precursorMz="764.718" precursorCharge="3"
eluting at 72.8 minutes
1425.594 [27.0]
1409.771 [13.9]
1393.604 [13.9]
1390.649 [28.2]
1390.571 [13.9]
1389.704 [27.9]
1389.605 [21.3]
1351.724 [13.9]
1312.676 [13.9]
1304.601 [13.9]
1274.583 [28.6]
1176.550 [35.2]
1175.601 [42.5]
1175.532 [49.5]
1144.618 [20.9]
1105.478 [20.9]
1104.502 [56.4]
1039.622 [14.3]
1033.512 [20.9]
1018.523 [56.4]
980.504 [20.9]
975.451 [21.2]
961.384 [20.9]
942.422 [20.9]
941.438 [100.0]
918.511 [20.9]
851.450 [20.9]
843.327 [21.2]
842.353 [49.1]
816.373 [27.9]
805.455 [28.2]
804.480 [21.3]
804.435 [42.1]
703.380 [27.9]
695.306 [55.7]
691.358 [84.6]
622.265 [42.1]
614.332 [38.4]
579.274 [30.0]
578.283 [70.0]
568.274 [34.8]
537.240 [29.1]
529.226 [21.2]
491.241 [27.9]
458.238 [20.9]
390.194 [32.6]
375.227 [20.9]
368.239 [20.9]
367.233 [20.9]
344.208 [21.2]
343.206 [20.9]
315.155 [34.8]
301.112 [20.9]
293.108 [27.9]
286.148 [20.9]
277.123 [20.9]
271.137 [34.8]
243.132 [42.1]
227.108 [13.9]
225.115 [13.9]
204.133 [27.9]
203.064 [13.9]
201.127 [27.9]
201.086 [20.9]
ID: AEFEVHEVYAVDVLISTGEGK - 0.99
PTMs: none; Elemental formula: C103H158N24O35; Calculated mass: 2291.1321 Da; Cleavages seen: 14 of 20; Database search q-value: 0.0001; Precursor neutral mass: 2291.132 Da; Residues whose order the peaks leave open: A1-E2, F3-E7, G20-K21
Ions assigned: y2 204.133, y4 390.194, y5 491.241, y6 578.283, y7 691.358, y8 804.435, y10 1018.523, y13 1351.724, b2 201.086, b7 842.353, b8 941.438, b9 1104.502, b10 1175.532, b11 1274.583, b12 1389.605, b18^2+ 980.504, b6-H2O 695.306, b10-H2O^2+ 579.274

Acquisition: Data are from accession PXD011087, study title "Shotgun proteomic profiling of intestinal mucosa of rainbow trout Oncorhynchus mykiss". Sample: Oncorhynchus mykiss. Posterior intestinal mucosa scraped, pooled from 3 fish, lysed in urea/thiourea/CHAPS buffer, FASP digestion with trypsin/Lys-C, iRT peptides spiked; microflow C18 LC on TripleTOF 5600+, information-dependent acquisition (Top-40) for library, SWATH for quantification. Sample details: material: posterior intestinal mucosa; treatment: Yersinia ruckeri biotype 1 (CSF007-82) bath exposure; time: 3 days post exposure; extract: FASP tryptic digest. Digestion protease: trypsin. Measured on TripleTOF 5600.